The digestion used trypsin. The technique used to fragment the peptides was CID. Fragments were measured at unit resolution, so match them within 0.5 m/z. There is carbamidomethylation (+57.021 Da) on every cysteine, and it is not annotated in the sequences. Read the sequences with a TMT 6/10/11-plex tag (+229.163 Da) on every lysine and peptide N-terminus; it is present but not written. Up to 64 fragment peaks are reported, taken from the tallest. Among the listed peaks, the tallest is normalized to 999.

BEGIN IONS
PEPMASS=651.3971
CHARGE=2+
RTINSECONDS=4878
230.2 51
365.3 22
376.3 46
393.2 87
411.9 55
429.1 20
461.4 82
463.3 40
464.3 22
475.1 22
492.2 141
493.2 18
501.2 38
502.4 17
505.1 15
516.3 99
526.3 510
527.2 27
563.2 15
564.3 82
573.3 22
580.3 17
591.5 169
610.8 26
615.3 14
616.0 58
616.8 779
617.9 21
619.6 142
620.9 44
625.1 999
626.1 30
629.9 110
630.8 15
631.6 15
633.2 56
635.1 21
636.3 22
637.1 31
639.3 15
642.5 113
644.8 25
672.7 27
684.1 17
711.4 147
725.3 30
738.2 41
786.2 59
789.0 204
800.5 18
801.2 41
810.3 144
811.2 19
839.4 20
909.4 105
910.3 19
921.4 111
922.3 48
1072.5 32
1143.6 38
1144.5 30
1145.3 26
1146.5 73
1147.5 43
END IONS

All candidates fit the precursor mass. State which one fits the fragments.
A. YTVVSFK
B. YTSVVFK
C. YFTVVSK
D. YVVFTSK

Chosen: D (YVVFTSK). b and y ion matches: 4 for A, 3 for B, 5 for C and 11 for D.

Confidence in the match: almost certain
Marked peaks: {"y(1) +K": 376.3, "y(2) +S": 463.3, "y(3) +T": 564.3, "y(4) +F": 711.4, "y(5) +V": 810.3, "y(6) +V": 909.4, "b(1) +Y": 393.2, "b(2) +V": 492.2, "b(3) +V": 591.5, "b(4) +F": 738.2, "b(5) +T": 839.4, "b(3)-H2O": 573.3, "a(1)": 365.3, "precursor-H2O(2+)": 642.5, "b(2) iso1": 493.2, "y(5) iso1": 811.2, "y(6) iso1": 910.3}